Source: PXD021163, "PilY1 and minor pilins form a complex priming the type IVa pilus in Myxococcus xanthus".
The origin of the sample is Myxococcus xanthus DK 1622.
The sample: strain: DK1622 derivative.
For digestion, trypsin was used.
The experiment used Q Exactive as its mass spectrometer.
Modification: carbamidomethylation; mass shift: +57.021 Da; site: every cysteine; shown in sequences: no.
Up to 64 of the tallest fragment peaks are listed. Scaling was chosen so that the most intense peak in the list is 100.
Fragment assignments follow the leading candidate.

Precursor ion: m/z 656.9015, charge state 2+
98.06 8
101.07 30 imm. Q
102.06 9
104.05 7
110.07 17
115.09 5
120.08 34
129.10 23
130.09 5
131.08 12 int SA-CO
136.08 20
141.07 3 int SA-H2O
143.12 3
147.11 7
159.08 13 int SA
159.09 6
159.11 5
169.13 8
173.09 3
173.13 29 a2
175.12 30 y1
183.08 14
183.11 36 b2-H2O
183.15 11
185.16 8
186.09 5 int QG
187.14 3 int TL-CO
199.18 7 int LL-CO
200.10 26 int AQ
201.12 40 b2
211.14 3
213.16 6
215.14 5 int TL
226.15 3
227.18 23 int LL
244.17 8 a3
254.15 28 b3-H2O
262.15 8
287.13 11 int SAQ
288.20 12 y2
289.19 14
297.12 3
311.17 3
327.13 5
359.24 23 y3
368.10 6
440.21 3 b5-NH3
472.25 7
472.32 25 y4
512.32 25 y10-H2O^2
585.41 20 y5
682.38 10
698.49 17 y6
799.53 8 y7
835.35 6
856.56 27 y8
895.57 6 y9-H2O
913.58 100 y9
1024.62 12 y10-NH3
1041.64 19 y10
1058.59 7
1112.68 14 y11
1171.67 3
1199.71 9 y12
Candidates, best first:
#1 LSAQGGTLLLALR	firm, 99%
PTMs: none; Formula: C58H105N17O17; Mass error: +0.8 ppm; Matched intensity: 69%; From protein: Water stress and hypersensitive response domain-containing protein (MXAN_1312, Q1DCQ4); Protein positions: 137-149; Taxon: Myxococcus xanthus; Neutral mass: 1311.788 Da